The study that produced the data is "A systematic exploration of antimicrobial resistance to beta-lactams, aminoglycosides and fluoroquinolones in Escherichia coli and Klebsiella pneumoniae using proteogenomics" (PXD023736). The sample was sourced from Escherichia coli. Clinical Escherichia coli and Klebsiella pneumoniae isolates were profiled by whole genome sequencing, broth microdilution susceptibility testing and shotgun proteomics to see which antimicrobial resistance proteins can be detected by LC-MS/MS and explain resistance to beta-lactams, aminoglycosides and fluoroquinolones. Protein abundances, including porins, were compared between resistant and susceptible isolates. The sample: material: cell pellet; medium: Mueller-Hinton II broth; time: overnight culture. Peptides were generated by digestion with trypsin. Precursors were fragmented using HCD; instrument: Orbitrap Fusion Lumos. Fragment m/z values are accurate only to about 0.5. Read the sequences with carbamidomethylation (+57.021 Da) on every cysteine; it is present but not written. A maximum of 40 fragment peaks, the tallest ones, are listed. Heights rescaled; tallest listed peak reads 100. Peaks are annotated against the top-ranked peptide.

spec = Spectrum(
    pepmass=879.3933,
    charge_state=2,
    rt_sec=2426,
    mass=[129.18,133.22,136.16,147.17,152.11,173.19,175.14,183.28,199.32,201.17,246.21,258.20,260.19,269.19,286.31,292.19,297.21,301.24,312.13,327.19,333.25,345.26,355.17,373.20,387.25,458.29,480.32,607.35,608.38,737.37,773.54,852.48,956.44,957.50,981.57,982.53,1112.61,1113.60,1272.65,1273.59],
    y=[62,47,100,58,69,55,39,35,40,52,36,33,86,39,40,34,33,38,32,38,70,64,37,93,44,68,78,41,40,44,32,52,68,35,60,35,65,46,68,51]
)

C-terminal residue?
Lysine (K).

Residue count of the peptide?
Number of residues: 15.

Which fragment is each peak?
ion	m/z
b_4	373.20
y_4	480.32
y_3	333.25
a_5	458.29
y_10	1272.65
y_9	1112.61
a_4	345.26
y_1-H2O	129.18
y_8	981.57
y_1	147.17
a_2	173.19
b_2	201.17
y_7	852.48
y_10+i	1273.59
y_9+i	1113.60
y_6	737.37
b_4-H2O	355.17
y_2	246.21
y_8+i	982.53

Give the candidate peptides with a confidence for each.
LSDGLCMEDEQFSVK 99%

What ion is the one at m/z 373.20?
At m/z 373.20 the ion is b_4, which denotes the first 4 residues (LSDG), charge 1+.

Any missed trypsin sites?
No.

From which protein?
Nitrite reductase (NADH) small subunit (nirD, P0A9I9), residues 79 to 93.

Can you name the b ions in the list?
b2 and b4.